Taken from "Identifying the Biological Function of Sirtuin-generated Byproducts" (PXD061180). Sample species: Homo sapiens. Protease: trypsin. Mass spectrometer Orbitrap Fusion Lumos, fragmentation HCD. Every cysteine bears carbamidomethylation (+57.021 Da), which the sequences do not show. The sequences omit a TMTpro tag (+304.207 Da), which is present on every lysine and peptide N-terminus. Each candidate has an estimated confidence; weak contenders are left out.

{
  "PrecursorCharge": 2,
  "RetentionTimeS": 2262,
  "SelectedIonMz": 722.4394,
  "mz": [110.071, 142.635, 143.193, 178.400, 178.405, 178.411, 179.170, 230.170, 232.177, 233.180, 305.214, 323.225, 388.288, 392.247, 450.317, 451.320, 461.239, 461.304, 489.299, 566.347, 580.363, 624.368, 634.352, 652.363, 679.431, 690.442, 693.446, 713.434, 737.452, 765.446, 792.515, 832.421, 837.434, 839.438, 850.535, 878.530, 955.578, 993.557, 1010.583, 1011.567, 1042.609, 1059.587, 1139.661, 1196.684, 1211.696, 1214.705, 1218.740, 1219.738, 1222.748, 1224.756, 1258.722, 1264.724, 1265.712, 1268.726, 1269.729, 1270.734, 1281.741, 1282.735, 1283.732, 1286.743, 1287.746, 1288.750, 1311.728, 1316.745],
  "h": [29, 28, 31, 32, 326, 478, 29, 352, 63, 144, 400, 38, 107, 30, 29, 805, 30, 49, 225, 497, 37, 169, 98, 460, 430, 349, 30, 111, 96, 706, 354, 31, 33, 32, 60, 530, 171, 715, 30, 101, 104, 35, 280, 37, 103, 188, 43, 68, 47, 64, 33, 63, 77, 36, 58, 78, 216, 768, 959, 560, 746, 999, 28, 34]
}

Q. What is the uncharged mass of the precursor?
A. It is 1442.864 Da, since (m/z − 1.00728) × 2 gives that value.

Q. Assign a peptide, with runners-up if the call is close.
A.
1. PSYLIDK: very strong

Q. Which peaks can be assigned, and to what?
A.
ion	m/z
tag ion	305.214
y1+	451.320
a2+	461.304
b2+	489.299
y2+	566.347
a3+	624.368
b3-H2O+	634.352
b3+	652.363
y3+	679.431
p-H2O++	713.434
a4+	737.452
b4+	765.446
y4+	792.515
a5+	850.535
b5+	878.530
y5+	955.578
b6+	993.557
y6+	1042.609

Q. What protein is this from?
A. Nck-associated protein 1 (NCKAP1, Q9Y2A7), residues 45 to 51.

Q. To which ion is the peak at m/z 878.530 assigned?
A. At m/z 878.530: b5+, corresponding to the first 5 residues (PSYLI), charge 1+.

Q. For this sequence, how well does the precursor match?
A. The m/z should be 722.4388 in theory, so the error is +0.9 ppm.